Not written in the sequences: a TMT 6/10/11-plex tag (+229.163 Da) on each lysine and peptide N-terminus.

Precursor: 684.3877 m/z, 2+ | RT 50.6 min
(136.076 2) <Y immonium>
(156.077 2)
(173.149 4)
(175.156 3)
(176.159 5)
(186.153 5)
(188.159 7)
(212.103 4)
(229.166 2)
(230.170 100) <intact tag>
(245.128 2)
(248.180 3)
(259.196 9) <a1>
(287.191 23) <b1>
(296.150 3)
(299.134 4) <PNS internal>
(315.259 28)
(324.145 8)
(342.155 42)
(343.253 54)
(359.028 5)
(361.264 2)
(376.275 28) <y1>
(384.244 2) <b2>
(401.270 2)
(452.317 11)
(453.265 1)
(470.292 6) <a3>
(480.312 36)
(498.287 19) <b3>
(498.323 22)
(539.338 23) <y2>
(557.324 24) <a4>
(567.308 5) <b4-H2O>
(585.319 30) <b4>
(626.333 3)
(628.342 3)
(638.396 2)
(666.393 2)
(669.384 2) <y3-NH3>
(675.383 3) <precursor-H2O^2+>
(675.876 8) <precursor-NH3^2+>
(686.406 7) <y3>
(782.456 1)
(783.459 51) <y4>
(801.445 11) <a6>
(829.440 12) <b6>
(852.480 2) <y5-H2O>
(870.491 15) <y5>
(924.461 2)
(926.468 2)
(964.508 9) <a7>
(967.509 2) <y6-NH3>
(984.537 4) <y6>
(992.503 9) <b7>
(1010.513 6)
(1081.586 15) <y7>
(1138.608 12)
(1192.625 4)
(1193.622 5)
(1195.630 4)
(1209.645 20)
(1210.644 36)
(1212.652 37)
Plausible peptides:
* GPNSPFYK (confidence 0.99)
Precursor mass error: -3.1 ppm
Backbone bonds with an ion: 7 of 7
Protein: Presequence protease, mitochondrial (CG3107, Q9V9E3)
Neutral mass: 1366.761 Da

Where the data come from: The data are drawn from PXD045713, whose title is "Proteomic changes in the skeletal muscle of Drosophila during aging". Taxon: Drosophila melanogaster. Sample conditions: run type: fraction series; strain: w1118; material: thorax (skeletal muscle), male; mixed conditions: age 1 week and 8 weeks; fraction: 2. Protease used: trypsin. Tandem mass spectra were obtained on Orbitrap Fusion by means of HCD fragmentation.